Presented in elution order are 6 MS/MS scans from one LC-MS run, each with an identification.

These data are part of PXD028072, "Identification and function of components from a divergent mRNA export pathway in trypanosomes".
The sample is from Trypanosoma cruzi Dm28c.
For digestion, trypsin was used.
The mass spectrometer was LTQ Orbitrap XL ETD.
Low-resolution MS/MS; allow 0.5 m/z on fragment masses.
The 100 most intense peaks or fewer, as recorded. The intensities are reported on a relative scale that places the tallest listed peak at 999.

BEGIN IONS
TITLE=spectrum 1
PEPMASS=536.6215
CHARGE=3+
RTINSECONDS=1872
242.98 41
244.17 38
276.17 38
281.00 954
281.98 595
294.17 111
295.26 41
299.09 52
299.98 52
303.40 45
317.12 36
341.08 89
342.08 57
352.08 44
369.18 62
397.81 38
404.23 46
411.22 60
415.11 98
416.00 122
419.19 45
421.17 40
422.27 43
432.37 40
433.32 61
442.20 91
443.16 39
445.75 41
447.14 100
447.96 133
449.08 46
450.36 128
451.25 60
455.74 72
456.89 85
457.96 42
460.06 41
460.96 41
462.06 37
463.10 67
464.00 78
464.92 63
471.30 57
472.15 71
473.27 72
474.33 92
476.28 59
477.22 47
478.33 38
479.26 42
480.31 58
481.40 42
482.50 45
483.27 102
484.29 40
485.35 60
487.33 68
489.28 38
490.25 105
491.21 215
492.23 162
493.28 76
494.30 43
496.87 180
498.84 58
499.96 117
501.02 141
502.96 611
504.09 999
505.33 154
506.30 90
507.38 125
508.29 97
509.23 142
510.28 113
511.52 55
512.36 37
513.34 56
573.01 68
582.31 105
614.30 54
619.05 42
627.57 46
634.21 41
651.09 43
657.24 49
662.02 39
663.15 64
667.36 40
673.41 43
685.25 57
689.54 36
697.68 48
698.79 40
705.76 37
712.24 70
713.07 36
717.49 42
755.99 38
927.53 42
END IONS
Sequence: PSVAKDDTLVVNGHR (good, 85%)
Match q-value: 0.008; Observed mass: 1606.843 Da
What each peak is:
- y3, 369.18
- y5, 582.31
- b9, 927.53
- y2-H2O, 294.17
- y9-H2O++, 496.87
- y4 or b5, 483.27

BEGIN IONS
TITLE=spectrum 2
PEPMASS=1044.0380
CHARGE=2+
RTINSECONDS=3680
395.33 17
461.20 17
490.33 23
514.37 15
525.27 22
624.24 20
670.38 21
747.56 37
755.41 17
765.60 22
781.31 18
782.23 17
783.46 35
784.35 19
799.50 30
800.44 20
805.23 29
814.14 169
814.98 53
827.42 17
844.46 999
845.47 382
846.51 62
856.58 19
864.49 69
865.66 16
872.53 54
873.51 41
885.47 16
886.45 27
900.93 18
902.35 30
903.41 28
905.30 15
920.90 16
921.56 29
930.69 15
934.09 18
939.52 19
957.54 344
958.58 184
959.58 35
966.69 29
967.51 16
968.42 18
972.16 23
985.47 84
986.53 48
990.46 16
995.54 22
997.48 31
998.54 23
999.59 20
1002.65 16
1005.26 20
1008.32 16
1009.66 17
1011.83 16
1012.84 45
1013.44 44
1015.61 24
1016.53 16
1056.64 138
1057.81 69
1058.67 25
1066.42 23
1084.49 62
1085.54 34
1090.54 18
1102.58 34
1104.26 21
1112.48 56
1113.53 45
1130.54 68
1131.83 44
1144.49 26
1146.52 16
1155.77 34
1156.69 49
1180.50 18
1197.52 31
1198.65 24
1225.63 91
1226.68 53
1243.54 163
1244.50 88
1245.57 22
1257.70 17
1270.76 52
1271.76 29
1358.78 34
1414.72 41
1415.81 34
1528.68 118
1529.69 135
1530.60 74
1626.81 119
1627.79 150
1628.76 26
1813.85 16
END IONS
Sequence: VEMTPDGSS(fo)VVLPGSITITR (good, 85%)
Observed mass: 2086.061 Da
What each peak is:
- y4, 490.33
- y8, 844.46
- y9, 957.54
- y10, 1056.64
- y11, 1155.77
- y12, 1270.76
- y14, 1414.72
- y15, 1529.69
- y16, 1626.81
- y16++, 814.14
- y17++, 864.49
- b11, 1130.54
- b12, 1243.54
- y19-H2O++, 985.47
- b10-H2O, 1013.44
- b11-H2O, 1112.48
- b12-H2O, 1225.63
- a11, 1102.58
- y8 13C, 845.47
- y9 13C, 958.58
- y10 13C, 1057.81
- b11-H2O 13C, 1113.53
- b12-H2O 13C, 1226.68
- b12 13C, 1244.50
- y12 13C, 1271.76
- y14 13C, 1415.81
- y15 13C, 1530.60
- y16 13C, 1627.79

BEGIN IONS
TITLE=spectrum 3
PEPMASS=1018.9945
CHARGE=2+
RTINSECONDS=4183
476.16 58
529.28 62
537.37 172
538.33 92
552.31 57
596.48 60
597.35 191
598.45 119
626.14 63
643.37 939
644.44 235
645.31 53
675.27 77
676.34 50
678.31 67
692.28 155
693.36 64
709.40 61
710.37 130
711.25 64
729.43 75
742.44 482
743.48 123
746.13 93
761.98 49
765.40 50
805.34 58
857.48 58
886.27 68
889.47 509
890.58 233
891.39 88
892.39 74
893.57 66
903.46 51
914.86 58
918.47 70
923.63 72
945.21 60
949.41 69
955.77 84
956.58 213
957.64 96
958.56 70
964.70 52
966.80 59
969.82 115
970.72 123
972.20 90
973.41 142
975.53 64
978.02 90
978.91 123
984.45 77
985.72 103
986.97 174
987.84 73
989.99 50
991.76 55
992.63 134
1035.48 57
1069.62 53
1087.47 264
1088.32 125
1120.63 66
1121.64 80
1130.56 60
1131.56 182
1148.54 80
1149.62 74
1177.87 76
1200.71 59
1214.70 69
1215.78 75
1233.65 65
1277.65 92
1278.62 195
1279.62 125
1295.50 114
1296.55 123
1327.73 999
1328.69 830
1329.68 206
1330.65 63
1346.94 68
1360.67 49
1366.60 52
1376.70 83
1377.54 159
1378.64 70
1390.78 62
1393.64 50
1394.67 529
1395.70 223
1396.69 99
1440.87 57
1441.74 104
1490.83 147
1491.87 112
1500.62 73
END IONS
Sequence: SNSEEYPDILFVPT(fo)LER (good, 85%)
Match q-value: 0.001; Observed mass: 2035.974 Da
What each peak is:
- y5, 643.37
- y6, 742.44
- y7, 889.47
- y11, 1327.73
- y12, 1490.83
- y12++, 746.13
- y15++, 918.47
- y16++, 975.53
- b6, 710.37
- b9, 1035.48
- b10, 1148.54
- b11, 1295.50
- b12, 1394.67
- b6-H2O, 692.28
- b10-H2O, 1130.56
- b10-NH3, 1131.56
- b11-H2O, 1277.65
- b11-NH3, 1278.62
- b12-H2O, 1376.70
- y5 13C, 644.44
- b6 13C, 711.25
- y6 13C, 743.48
- y7 13C, 890.58
- b11-NH3 13C, 1279.62
- y11 13C, 1328.69
- b12 13C, 1395.70
- y12 13C, 1491.87

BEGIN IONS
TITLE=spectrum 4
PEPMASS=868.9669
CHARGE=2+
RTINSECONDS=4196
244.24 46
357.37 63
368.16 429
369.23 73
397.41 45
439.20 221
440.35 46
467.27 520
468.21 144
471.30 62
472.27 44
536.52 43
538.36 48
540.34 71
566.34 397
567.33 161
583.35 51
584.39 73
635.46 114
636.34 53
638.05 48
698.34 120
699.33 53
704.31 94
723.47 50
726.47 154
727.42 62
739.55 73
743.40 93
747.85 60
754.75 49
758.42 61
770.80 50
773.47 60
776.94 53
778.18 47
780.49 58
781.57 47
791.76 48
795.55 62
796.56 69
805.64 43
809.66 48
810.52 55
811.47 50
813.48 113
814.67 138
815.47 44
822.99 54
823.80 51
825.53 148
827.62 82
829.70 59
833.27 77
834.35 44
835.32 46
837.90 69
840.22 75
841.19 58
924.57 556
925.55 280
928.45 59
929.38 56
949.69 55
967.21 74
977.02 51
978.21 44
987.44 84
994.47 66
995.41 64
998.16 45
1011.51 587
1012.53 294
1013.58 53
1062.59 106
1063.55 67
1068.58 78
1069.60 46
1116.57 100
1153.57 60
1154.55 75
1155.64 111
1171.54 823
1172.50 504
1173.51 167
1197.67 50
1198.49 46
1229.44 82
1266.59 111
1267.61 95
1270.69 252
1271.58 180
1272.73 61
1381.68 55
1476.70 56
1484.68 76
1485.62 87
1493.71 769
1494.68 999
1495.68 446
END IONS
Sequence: (+26)-LLDVVC(cam)SPENLNIPK (good, 90%)
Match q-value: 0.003; Observed mass: 1735.919 Da
What each peak is:
- y2, 244.24
- y3, 357.37
- y4, 471.30
- y5, 584.39
- y7, 827.62
- y8, 924.57
- y9, 1011.51
- y10, 1171.54
- y11, 1270.69
- y13, 1484.68
- b3, 368.16
- b4, 467.27
- b5, 566.34
- b6, 726.47
- b7, 813.48
- b11, 1266.59
- b13, 1493.71
- y7-NH3, 810.52
- y9-NH3, 994.47
- y10-NH3, 1154.55
- b13-NH3, 1476.70
- a4, 439.20
- a5, 538.36
- y6 or a6, 698.34
- b3 13C, 369.23
- b4 13C, 468.21
- b6 13C, 727.42
- y8 13C, 925.55
- y9 13C, 1012.53
- y10 13C, 1172.50
- b11 13C, 1267.61
- y11 13C, 1271.58
- y13 13C, 1485.62

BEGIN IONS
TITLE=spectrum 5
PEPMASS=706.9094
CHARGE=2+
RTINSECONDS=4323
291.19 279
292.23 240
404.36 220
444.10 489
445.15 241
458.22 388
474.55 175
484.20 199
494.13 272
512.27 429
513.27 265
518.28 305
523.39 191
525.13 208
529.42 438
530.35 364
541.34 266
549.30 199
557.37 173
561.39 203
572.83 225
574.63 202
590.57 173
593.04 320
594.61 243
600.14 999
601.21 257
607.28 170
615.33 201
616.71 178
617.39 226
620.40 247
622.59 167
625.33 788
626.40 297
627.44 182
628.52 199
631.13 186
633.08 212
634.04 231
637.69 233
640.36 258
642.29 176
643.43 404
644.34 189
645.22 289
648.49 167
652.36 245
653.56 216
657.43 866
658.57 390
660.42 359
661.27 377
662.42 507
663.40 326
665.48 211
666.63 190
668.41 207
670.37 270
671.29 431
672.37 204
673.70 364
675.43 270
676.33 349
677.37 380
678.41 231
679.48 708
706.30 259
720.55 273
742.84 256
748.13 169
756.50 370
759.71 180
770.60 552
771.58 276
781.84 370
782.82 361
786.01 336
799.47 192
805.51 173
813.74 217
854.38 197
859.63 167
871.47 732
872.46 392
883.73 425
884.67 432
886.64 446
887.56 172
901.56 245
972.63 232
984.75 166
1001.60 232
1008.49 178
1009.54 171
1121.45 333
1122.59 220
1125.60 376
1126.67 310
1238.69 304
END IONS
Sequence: (+26)-VSDTTLLQQLIR (good, 85%)
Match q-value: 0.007; Observed mass: 1411.804 Da
What each peak is:
- y4, 529.42
- y5, 657.43
- y6, 770.60
- y7, 883.73
- y8, 984.75
- b6, 643.43
- b7, 756.50
- b8, 884.67
- b10, 1125.60
- b11, 1238.69
- b6 13C, 644.34
- y5 13C, 658.57
- y6 13C, 771.58
- b10 13C, 1126.67

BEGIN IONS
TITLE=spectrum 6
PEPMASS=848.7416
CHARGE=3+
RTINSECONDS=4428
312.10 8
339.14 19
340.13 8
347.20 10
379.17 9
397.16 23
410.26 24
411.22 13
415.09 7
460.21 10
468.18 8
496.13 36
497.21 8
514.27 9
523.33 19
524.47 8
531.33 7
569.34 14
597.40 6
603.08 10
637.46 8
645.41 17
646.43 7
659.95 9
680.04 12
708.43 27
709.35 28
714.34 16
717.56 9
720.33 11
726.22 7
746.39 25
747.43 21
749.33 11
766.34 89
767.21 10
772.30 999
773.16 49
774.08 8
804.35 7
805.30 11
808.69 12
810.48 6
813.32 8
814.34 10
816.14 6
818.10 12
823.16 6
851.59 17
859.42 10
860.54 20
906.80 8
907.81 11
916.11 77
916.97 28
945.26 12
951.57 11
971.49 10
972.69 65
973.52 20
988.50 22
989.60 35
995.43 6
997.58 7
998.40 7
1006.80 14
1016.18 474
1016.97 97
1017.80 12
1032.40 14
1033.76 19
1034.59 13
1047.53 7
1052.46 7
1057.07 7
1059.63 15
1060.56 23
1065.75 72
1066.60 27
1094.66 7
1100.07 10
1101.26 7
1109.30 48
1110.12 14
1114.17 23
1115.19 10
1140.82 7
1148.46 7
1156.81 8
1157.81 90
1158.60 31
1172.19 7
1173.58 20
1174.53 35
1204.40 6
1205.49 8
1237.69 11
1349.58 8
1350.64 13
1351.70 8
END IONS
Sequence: DDPSVSLEGIVDLTASNFDEHVGK (good, 90%)
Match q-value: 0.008; Observed mass: 2543.203 Da
What each peak is:
- y14++, 766.34
- y17++, 916.11
- y18++, 972.69
- y19++, 1016.18
- y20++, 1065.75
- y21++, 1109.30
- y22++, 1157.81
- y22+++, 772.30
- b19++, 988.50
- b4-H2O, 397.16
- b5-H2O, 496.13
- b5-H2O 13C, 497.21